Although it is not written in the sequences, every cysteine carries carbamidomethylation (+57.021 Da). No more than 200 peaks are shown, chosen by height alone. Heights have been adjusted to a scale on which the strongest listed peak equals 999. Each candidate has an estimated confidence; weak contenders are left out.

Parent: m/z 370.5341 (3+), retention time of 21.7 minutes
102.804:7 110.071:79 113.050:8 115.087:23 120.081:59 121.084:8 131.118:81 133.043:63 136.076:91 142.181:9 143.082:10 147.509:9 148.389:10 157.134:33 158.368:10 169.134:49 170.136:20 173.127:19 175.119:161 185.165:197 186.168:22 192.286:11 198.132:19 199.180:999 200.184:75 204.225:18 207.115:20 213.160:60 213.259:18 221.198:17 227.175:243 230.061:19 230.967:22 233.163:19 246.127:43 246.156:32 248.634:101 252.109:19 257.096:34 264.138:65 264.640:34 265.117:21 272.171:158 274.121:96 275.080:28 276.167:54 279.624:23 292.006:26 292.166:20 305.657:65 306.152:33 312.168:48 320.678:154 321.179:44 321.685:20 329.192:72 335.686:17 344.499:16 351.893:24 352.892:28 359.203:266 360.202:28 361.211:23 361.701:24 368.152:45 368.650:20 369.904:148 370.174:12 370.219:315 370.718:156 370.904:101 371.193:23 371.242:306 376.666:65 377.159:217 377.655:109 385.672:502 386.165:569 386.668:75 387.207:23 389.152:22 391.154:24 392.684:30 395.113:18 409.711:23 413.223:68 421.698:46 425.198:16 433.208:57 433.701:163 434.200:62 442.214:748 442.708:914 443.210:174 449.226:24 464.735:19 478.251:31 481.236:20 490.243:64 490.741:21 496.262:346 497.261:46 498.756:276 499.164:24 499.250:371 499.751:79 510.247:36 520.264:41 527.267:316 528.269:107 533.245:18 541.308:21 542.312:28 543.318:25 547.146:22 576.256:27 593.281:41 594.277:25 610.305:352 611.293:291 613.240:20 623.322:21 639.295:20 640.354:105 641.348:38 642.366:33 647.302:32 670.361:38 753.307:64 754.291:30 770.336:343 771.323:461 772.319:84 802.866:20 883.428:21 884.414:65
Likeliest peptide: IIICNHSPR
P(correct): 99%
Error: -0.6 ppm | Cleavages seen: 8 of 8 | Precursor neutral mass: 1108.580 Da | Residues the ladder does not order: none
Ion assignments: 175.12 -> y1; 272.17 -> y2; 359.20 -> y3; 496.26 -> y4; 248.63 -> y4(2+); 610.31 -> y5; 305.66 -> y5(2+); 770.34 -> y6; 385.67 -> y6(2+); 883.43 -> y7; 442.21 -> y7(2+); 498.76 -> y8(2+); 227.18 -> b2; 478.25 -> y4-H2O; 593.28 -> y5-NH3; 753.31 -> y6-NH3; 376.67 -> y6-H2O(2+); 377.16 -> y6-NH3(2+); 433.21 -> y7-H2O(2+); 433.70 -> y7-NH3(2+); 490.24 -> y8-NH3(2+); 199.18 -> a2; 246.13 -> internal-IC-CO; 252.11 -> internal-NH; 274.12 -> internal-IC; 275.08 -> internal-CN; 387.21 -> internal-IIC; 110.07 -> Imm-H; 133.04 -> Imm-C(cam); 200.18 -> a2 iso1; 434.20 -> y7-NH3(2+) iso1; 490.74 -> y8-NH3(2+) iso1; 497.26 -> y4 iso1

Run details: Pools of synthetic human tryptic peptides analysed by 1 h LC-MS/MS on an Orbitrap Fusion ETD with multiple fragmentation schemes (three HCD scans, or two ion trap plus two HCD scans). The sample: run type: standard. The fragmentation method was HCD. Origin: chemical peptide synthesis.